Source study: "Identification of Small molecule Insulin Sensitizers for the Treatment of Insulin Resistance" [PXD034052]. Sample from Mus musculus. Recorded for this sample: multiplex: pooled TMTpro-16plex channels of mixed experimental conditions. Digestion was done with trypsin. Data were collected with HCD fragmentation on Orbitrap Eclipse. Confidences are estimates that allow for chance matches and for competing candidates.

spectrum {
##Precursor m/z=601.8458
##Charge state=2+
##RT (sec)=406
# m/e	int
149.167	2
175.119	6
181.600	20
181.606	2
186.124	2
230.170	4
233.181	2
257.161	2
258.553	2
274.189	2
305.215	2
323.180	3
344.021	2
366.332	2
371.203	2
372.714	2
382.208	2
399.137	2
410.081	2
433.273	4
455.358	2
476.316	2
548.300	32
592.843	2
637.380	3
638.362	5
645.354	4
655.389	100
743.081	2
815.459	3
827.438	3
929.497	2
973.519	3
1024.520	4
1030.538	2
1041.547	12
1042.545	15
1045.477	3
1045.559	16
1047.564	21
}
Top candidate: (+304.21)-AGDPVANVR (confident)
PTMs: a TMTpro tag on the N-terminus; Monoisotopic mass: 1201.6740 Da; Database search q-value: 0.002; Species: Mus musculus
Interpreted peaks: 175.12 is y1, 257.16 is y2-17, 274.19 is y2, 305.22 is tag ion, 371.20 is y3-17, 382.21 is internal-PVAN, 433.27 is b2, 548.30 is b3, 592.84 is precursor-18^2, 638.36 is y6-17, 645.35 is b4, 655.39 is y6, 815.46 is b6, 827.44 is y8, 929.50 is b7